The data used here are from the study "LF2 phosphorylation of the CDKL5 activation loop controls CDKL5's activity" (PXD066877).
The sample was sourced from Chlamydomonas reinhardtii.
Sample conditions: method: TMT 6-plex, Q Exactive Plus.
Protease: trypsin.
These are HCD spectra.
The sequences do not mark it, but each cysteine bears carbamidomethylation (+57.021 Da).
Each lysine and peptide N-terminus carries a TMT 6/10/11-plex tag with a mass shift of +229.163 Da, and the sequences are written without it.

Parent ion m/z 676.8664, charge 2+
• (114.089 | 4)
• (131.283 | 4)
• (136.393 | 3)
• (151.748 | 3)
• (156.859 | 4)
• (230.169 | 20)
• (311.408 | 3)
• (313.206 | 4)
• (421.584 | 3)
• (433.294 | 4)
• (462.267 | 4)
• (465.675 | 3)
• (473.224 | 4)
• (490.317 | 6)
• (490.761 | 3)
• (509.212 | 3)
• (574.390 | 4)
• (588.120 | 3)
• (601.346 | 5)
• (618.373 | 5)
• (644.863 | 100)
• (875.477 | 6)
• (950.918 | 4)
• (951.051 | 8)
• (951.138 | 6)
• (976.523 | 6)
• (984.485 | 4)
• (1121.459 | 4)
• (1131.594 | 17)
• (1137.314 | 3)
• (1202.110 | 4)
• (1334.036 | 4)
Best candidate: M[+15.9949]TQEQGGK 90%
Theoretical neutral mass: 1351.7171 Da | Mass error: +0.8 ppm | Explained intensity: 59% | Bonds covered: 5 of 7 | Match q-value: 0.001 | Precursor neutral mass: 1351.718 Da | Order not shown by the fragments: Q3-E4, G7-K8
Peak annotations:
• (114.089 | 4) = ?
• (131.283 | 4) = ?
• (136.393 | 3) = ?
• (151.748 | 3) = ?
• (156.859 | 4) = ?
• (230.169 | 20) = tag ion
• (311.408 | 3) = ?
• (313.206 | 4) = ?
• (421.584 | 3) = ?
• (433.294 | 4) = y2
• (462.267 | 4) = ?
• (465.675 | 3) = ?
• (473.224 | 4) = ?
• (490.317 | 6) = y3
• (490.761 | 3) = ?
• (509.212 | 3) = ?
• (574.390 | 4) = ?
• (588.120 | 3) = ?
• (601.346 | 5) = y4-NH3
• (618.373 | 5) = y4
• (644.863 | 100) = precursor-CH4SO++
• (875.477 | 6) = y6
• (950.918 | 4) = ?
• (951.051 | 8) = ?
• (951.138 | 6) = ?
• (976.523 | 6) = y7
• (984.485 | 4) = ?
• (1121.459 | 4) = ?
• (1131.594 | 17) = ?
• (1137.314 | 3) = ?
• (1202.110 | 4) = ?
• (1334.036 | 4) = ?